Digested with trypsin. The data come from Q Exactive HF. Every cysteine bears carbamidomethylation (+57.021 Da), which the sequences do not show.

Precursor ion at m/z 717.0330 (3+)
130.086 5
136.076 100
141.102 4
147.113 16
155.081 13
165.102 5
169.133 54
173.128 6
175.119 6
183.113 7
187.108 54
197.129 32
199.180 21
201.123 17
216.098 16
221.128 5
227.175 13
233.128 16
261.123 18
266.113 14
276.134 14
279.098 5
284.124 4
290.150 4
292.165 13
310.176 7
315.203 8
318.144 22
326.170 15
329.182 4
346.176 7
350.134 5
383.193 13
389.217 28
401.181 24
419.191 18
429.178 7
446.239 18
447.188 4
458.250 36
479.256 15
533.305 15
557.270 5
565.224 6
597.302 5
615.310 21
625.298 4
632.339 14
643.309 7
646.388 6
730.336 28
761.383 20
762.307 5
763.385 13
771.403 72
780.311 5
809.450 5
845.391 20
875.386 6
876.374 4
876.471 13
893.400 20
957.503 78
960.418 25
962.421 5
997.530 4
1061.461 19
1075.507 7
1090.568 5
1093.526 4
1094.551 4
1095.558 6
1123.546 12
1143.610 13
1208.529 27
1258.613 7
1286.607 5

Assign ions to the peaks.
* 136.076 = Imm-Y
* 173.128 = a2
* 183.113 = b2-H2O
* 187.108 = y2
* 201.123 = b2
* 266.113 = internal EGP-H2O
* 284.124 = internal EGP
* 315.203 = y3
* 318.144 = internal GPY
* 326.170 = internal PVE
* 329.182 = b3
* 350.134 = internal ADY
* 383.193 = internal PVEG
* 389.217 = internal PYK
* 446.239 = internal GPYK
* 447.188 = internal EGPY
* 479.256 = y9^2+
* 597.302 = b6-H2O
* 615.310 = b6
* 632.339 = y6
* 643.309 = internal PVEGPY
* 730.336 = b7
* 761.383 = y7
* 875.386 = b8-H2O
* 876.374 = b8-NH3
* 893.400 = b8
* 957.503 = y9
* 1075.507 = b10-H2O
* 1093.526 = b10
* 1143.610 = y11

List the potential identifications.
LSQSQADYISVPVEGPYKPA, almost certain, 99%